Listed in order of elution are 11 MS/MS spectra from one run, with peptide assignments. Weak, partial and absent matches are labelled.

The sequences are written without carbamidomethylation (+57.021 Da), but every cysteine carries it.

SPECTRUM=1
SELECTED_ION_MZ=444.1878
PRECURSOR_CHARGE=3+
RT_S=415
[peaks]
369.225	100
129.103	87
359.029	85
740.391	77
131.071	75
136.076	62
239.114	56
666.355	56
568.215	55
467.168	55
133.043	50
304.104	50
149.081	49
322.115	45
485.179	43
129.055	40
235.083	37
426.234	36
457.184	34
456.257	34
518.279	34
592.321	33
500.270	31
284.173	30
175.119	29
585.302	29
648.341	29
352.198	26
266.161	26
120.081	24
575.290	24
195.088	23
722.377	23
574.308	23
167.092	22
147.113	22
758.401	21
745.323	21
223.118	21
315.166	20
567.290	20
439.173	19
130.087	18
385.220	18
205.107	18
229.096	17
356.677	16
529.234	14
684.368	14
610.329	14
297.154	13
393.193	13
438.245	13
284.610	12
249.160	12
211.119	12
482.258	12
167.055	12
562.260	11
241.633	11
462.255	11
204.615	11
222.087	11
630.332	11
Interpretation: none found

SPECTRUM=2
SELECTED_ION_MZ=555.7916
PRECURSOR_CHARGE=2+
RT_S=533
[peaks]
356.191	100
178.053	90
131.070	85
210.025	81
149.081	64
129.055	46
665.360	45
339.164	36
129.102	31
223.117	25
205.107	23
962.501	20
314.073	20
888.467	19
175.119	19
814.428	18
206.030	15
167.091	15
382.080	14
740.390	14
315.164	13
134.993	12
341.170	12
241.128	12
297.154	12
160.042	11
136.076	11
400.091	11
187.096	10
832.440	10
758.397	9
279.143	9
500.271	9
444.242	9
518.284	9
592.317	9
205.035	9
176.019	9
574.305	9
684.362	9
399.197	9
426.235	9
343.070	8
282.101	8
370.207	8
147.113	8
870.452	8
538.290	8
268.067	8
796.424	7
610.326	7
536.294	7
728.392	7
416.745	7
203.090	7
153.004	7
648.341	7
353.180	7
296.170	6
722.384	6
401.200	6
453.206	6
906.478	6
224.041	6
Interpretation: not identified

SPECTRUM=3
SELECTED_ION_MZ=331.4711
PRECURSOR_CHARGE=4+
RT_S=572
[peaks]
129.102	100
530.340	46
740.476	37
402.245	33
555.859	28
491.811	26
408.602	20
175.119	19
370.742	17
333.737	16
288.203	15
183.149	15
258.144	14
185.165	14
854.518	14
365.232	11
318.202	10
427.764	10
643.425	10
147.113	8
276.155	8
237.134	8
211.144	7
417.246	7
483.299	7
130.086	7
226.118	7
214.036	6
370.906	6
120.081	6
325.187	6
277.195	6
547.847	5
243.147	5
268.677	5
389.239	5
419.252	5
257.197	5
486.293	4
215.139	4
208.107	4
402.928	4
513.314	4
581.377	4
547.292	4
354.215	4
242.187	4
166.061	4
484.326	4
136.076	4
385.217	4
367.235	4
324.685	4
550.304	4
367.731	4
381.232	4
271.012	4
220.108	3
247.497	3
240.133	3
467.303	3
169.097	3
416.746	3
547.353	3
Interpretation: LVRLALLQQLR
Probability correct: 30%
Ion assignments:
y1: 175.119
a2: 185.165
b5++: 277.195
y2: 288.203
b6++: 333.737
y9+++: 370.906
y9++: 555.859

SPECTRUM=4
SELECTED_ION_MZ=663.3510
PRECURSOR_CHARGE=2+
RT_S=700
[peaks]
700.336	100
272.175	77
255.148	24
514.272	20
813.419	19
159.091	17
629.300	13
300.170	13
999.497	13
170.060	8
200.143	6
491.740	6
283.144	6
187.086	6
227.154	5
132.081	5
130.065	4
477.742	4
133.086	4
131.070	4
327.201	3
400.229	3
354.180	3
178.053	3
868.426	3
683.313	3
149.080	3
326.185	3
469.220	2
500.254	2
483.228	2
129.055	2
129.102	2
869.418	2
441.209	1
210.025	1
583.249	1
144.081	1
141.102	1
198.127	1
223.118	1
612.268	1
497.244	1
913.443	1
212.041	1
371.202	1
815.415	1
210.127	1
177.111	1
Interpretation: unknown

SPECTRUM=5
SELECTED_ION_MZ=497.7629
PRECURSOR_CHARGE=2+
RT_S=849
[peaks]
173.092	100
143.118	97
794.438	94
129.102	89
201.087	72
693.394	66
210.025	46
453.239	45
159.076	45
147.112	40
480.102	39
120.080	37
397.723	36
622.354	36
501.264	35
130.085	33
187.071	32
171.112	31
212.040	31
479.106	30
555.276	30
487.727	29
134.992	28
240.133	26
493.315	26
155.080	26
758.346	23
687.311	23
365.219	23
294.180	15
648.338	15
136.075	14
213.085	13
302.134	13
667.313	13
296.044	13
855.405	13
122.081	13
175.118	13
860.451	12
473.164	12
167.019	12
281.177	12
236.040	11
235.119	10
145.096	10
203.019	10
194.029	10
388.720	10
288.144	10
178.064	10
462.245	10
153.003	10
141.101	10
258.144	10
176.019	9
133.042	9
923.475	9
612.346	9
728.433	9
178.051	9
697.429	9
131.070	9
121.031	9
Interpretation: none found

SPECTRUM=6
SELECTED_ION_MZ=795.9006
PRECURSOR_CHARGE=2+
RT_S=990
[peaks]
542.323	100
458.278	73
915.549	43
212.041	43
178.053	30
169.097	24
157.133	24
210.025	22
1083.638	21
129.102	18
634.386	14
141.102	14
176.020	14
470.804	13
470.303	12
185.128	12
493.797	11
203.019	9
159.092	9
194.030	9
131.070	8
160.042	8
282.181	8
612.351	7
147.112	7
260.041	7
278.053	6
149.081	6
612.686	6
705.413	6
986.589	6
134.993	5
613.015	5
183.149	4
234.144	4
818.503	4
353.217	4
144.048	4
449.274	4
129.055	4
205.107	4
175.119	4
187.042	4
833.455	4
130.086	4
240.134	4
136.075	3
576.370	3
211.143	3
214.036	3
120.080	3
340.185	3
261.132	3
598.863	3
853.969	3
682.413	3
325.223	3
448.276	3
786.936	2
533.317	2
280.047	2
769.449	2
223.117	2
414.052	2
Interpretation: none found

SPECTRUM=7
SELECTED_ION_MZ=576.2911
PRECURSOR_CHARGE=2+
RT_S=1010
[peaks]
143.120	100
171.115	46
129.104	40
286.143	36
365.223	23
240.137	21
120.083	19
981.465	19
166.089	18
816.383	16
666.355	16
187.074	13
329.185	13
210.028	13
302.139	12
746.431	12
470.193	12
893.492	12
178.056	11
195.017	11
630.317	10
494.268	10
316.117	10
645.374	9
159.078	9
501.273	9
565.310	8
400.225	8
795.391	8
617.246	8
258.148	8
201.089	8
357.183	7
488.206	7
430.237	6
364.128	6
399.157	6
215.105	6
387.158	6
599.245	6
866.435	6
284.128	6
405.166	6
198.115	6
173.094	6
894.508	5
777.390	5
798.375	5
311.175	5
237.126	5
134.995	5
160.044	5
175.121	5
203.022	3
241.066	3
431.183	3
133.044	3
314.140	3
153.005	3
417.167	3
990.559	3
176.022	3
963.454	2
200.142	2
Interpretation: unassigned

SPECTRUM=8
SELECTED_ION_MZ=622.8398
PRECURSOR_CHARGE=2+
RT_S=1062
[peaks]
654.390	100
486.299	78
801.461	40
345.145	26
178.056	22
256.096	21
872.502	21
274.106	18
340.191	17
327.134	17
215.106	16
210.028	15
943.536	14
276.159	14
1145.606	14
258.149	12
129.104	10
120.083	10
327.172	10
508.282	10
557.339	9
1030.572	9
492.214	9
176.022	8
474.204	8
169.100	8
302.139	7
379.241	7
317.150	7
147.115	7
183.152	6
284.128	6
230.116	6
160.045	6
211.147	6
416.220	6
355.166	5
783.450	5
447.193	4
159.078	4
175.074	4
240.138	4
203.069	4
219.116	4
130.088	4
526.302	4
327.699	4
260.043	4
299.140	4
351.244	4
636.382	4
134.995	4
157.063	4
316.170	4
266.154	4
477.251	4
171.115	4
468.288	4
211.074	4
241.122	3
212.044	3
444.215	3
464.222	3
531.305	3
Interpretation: VPDLKTSEVEK
Probability correct: 35%
Ion assignments:
y1-H2O: 129.104
y1-NH3: 130.088
y1: 147.115
y2-H2O: 258.149
y2: 276.159
b6++: 327.699
b6-H2O: 636.382
b6: 654.390

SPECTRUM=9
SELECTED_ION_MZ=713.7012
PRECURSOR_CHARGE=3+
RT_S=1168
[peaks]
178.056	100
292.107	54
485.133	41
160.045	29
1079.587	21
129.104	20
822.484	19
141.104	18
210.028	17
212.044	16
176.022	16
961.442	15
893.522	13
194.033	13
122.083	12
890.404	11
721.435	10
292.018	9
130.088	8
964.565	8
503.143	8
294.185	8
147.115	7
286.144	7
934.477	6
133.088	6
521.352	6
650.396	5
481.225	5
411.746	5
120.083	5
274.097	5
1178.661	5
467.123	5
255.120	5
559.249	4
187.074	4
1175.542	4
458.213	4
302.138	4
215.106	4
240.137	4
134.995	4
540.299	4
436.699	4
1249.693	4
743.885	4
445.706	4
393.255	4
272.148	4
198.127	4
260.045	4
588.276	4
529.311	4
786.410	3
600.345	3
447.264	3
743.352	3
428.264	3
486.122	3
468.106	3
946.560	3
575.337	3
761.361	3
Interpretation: not identified

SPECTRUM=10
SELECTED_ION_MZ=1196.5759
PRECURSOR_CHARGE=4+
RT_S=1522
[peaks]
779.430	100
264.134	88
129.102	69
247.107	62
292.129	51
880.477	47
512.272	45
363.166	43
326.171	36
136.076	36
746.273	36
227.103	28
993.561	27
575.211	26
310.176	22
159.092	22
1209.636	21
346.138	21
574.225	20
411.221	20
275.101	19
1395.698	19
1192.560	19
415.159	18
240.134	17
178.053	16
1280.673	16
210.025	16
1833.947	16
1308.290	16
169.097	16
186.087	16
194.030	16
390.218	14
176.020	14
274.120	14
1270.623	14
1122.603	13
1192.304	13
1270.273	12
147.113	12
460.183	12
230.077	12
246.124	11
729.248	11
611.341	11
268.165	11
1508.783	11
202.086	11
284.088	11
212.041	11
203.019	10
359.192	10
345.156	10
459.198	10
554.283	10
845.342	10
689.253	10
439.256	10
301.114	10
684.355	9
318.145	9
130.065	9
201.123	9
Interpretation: no reliable match

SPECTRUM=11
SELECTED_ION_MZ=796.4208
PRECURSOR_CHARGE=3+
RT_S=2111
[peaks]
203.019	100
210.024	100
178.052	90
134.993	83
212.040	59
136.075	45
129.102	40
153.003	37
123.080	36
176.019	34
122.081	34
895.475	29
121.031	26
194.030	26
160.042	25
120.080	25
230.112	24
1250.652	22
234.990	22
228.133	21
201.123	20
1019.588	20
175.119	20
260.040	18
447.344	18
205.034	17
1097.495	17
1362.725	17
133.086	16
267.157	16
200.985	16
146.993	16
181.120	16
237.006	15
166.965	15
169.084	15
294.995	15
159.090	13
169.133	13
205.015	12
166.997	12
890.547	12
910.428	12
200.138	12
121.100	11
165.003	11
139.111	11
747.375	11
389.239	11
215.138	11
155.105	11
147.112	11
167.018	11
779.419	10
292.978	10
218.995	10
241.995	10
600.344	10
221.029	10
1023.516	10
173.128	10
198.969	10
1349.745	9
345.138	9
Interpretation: unknown

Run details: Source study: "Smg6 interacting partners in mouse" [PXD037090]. Sampled organism(s): Mus musculus. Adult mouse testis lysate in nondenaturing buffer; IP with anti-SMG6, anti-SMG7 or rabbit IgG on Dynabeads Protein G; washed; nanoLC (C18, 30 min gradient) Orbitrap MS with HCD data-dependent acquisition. Cleavage enzyme: trypsin. Precursors were fragmented using HCD; instrument: LTQ Orbitrap Elite.